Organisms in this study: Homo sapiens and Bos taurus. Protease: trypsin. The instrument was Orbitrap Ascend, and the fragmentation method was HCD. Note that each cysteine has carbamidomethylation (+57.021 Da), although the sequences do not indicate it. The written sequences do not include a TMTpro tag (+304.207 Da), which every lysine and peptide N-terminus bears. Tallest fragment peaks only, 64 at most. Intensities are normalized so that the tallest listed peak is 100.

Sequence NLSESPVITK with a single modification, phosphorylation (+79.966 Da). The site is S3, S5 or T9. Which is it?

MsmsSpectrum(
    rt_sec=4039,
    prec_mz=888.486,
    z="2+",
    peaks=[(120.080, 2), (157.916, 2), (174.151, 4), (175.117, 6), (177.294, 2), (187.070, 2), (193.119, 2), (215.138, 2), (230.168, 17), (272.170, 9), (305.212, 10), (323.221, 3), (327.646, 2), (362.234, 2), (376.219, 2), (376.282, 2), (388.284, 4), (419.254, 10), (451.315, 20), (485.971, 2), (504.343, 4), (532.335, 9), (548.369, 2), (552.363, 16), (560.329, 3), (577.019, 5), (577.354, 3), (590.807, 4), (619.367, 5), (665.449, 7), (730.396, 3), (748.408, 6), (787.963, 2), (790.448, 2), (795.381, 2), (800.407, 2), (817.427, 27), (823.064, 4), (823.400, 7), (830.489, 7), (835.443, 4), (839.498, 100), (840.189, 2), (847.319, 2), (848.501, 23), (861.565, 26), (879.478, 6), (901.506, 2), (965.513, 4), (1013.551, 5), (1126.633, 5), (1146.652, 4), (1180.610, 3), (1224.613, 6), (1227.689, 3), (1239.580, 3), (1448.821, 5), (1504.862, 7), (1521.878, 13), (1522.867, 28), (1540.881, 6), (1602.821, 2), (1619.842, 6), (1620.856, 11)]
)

The modification is on S5: NLSES[Phospho]PVITK. On the basis of b3 at 619.367 and b4 at 748.408, the site that fits is S5, not S3. Agreement with y2 at 552.363, y3 at 665.449 and y5 at 861.565 is found for S5 but not for T9.

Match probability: 99%
Ion assignments:
- int(IT), 215.138
- intact tag, 305.212
- b1, 419.254
- y1, 451.315
- a2, 504.343
- b2, 532.335
- y2, 552.363
- b3, 619.367
- y3, 665.449
- b4-H2O, 730.396
- b4, 748.408
- b5-H3PO4, 817.427
- prec-H3PO4²⁺, 839.498
- y5, 861.565
- prec-H2O²⁺, 879.478
- b7-H3PO4, 1013.551
- b8-H3PO4, 1126.633
- y8-H3PO4, 1146.652
- b8, 1224.613
- b9-H3PO4, 1227.689